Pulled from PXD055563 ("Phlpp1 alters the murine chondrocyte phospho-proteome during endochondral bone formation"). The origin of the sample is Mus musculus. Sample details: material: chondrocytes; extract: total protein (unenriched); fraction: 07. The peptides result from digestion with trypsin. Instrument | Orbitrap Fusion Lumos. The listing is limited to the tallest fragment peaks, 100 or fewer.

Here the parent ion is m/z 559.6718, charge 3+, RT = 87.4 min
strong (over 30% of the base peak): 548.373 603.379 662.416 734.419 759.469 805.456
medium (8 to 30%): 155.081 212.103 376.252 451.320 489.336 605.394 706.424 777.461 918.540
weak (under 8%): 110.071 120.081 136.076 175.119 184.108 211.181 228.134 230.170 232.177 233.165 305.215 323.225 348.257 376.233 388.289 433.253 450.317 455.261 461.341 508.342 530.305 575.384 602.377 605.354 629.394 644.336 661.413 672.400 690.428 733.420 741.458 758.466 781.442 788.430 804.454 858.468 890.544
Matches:
- (tmtpro)-ALNMAIPGGPK(tmtpro) (secure)
Modified residues: a TMTpro tag on the N-terminus and a TMTpro tag on K11
Theoretical neutral mass: 1675.9940 Da
Intensity explained: 90%
Bonds covered: 10 of 10
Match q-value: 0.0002
From protein: Pre-mRNA-processing-splicing factor 8 (Prpf8, Q99PV0)
Protein positions: 268-278
Residues the ladder does not order: none
Assigned peaks: int PG 155.081 | int PGG 212.103 | int LN 228.134 | tag ion 305.215 | a1+ 348.257 | b1+ 376.252 | y1+ 451.320 | a2+ 461.341 | b2+ 489.336 | y2+ 548.373 | a3+ 575.384 | b3+ 603.379 | y3+ 605.394 | y4+ 662.416 | a4+ 706.424 | b4+ 734.419 | y5+ 759.469 | a5+ 777.461 | b5-NH3+ 788.430 | b5+ 805.456 | a6+ 890.544 | b6+ 918.540